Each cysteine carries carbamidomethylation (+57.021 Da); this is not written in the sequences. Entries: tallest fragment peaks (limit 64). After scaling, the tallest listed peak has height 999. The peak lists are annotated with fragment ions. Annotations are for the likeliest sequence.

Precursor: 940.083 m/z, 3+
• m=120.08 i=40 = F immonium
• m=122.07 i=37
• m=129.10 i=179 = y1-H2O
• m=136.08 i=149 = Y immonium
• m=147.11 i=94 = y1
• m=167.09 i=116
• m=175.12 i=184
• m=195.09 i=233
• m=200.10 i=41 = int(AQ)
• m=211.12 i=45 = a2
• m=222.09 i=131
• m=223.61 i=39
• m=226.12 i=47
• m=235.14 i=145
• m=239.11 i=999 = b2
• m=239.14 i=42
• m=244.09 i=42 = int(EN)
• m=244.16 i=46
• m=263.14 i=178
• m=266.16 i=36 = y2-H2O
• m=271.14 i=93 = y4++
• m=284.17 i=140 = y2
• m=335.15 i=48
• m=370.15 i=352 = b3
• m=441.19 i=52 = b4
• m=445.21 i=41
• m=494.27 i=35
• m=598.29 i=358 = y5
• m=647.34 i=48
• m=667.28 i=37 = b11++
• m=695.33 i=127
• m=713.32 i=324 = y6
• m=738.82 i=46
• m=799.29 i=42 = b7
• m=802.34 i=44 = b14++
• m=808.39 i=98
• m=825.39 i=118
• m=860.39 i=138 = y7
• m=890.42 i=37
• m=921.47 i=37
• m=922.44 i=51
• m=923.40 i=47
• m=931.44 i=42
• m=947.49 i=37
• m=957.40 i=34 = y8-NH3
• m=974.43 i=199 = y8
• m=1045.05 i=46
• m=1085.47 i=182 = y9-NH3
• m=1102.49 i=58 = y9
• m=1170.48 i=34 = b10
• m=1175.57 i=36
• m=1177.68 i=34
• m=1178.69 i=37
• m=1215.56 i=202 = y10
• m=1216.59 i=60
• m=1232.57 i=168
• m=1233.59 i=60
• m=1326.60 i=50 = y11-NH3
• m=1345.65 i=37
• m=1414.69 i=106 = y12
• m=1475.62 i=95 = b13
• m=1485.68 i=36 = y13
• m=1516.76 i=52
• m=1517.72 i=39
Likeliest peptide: THMADENKNEYAAQLQNFN[Deamidated]GEQHK
Estimated probability: 99%
PTMs: deamidation on N19
Bond coverage: 17 of 23
Organism: Mus musculus
Order taken from the database: T1-H2, D5-N7, K8-E10, E21-Q22

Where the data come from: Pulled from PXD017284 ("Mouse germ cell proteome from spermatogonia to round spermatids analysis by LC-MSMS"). The biological material was derived from Mus musculus. The sample: material: male germ cells; fraction: fraction 1. Digestion: trypsin. Spectra were recorded on Q Exactive HF using HCD fragmentation.